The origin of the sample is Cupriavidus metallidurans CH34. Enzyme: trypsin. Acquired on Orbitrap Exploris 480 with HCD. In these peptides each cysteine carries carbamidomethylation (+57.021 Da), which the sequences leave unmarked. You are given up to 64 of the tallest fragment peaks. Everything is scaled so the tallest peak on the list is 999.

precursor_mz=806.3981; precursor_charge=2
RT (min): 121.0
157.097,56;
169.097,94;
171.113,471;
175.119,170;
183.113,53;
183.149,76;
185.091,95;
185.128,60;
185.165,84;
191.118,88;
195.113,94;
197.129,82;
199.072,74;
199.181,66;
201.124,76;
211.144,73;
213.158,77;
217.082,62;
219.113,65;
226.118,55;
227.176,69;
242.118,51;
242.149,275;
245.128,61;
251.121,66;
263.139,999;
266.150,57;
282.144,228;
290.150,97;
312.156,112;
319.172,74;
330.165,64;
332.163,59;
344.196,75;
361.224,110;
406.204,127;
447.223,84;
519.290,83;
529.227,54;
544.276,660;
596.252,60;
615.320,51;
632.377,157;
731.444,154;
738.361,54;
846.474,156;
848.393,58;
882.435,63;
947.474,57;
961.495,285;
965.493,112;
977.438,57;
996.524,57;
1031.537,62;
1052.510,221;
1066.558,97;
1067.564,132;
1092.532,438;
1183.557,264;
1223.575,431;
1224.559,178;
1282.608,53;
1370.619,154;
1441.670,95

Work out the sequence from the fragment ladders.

A neutral mass of 1610.782 Da follows from the precursor at m/z 806.3981 with charge 2+.

y series (read from the C-terminus; start 19.018, water plus a proton):
y1 175.119: +156.101 = R
y3 319.172: +144.053 = a gap that may be G + S (this step gives no order)
y4 406.204: +87.032 = S
y5 519.290: +113.086 = L/I
y6 632.377: +113.087 = L/I
y7 731.444: +99.067 = V
y8 846.474: +115.030 = D
y9 961.495: +115.021 = D
y10 1092.532: +131.037 = M
y11 1223.575: +131.043 = M
y13 1441.670: +218.095 = a gap that may be A + F (this step gives no order)
How far from the last y ion to MH+? 170.12 = a gap that may be A + V, or G + L/I (this step gives no order)

b series from the N-terminal end, starting value H+ (1.007):
b2 171.113: +170.106 = a gap that may be A + V, or G + L/I (this step gives no order)
b3 242.149: +71.036 = A

The complement of y 1223.575 lies 147.07 from b 242.149: F

Combined: {170.106}AFMMDDVLLS{144.053}R. These steps give only the mass of each gap. L = Leu or Ile.

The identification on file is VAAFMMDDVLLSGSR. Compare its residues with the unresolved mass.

170.106: VA, 170.106 by calculation
144.053: GS, 144.053 by calculation
Total: 1610.780 Da calculated, 1610.782 Da from the precursor.

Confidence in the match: confident, 99%
Explained peaks: b2 171.113, y10 1092.532, y11 1223.575, y9 961.495, b3 242.149, y1 175.119, y6 632.377, y8 846.474, y7 731.444, y4 406.204, internal AAF 290.150, y13 1441.670, y5 519.290, y3 319.172, y2-NH3 245.128